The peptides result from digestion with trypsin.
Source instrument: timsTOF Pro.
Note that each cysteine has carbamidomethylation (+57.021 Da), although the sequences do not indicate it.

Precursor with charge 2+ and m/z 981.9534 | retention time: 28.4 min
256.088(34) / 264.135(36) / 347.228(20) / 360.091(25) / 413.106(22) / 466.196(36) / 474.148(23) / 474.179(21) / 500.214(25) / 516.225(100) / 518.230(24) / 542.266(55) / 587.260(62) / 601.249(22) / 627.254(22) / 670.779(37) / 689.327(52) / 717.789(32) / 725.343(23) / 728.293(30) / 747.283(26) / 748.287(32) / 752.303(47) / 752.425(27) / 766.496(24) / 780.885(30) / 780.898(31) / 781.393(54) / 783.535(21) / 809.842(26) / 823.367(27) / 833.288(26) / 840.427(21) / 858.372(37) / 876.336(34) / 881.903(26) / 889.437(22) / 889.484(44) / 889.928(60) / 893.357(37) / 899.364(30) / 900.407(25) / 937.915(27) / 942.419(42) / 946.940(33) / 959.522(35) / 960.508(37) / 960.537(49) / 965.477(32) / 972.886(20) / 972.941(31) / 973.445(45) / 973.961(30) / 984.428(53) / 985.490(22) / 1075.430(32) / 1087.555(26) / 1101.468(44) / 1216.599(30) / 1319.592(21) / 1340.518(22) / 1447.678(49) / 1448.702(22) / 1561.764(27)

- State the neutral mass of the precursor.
  1961.892 Da, calculated as (m/z − 1.00728) × 2.

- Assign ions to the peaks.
  347.228: y(3)+ +VTK
959.522: y(8)+
1216.599: y(10)+ +EQ
1447.678: y(12)+ +AC
780.898: y(13)++ +L
516.225: b(5)+
587.260: b(6)+ +A
747.283: b(7)+ +C
876.336: b(8)+ +E
1075.430: b(10)+ +QA
1340.518: b(12)+ +HQ
670.779: b(12)++
752.303: b(13)++ +Y
858.372: b(15)++ +LV
937.915: y(16)-NH3++
256.088: b(3)-H2O+
900.407: b(16)-NH3++
972.941: precursor-H2O++
973.445: precursor-NH3++
466.196: internal EQAH
542.266: internal HQYL
781.393: y(13)++ 13C

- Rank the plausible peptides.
  ADSELACEQAHQYLVTK, 0.99

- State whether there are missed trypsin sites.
  No.

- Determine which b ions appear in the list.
  b5, b6, b7, b8, b10, b12, b13 and b15.

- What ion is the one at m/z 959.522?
  The peak at m/z 959.522 belongs to y(8)+, i.e. the last 8 residues (AHQYLVTK), charge 1+.